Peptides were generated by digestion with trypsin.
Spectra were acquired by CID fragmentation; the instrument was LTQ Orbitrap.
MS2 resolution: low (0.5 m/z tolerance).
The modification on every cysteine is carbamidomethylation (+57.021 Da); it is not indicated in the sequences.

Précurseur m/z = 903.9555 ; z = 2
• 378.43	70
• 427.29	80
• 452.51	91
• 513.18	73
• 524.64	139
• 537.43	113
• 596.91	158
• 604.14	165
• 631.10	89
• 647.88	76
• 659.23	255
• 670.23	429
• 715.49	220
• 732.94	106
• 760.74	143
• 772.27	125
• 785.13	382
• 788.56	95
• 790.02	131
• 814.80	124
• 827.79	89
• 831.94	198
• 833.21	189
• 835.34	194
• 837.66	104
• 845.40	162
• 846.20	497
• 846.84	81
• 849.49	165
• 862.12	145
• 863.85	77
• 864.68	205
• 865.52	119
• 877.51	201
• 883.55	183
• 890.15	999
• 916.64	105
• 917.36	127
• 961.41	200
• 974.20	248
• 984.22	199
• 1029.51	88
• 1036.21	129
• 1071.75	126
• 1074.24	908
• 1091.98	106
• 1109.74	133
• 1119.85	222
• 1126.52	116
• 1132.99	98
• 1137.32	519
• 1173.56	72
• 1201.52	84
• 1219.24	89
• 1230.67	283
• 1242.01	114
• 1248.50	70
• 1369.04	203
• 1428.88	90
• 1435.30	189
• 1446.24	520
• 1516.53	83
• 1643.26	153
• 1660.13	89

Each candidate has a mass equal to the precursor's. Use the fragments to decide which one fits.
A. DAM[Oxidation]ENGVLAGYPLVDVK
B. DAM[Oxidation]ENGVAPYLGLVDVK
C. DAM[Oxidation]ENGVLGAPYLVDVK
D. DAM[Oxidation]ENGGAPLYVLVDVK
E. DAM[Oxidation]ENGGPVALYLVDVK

Option A: DAM[Oxidation]ENGVLAGYPLVDVK.

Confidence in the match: 99%
Ions assigned:
| m/z | ion |
|---|---|
| 890.15 | y8 |
| 1074.24 | y10 |
| 1446.24 | b14 |
| 1137.32 | b11 |
| 846.20 | b8 |
| 670.23 | y6 |
| 1230.67 | y12 |
| 974.20 | b10 |
| 961.41 | y9 |
| 833.21 | y7 |
| 917.36 | b9 |
| 732.94 | b7 |
| 1173.56 | y11 |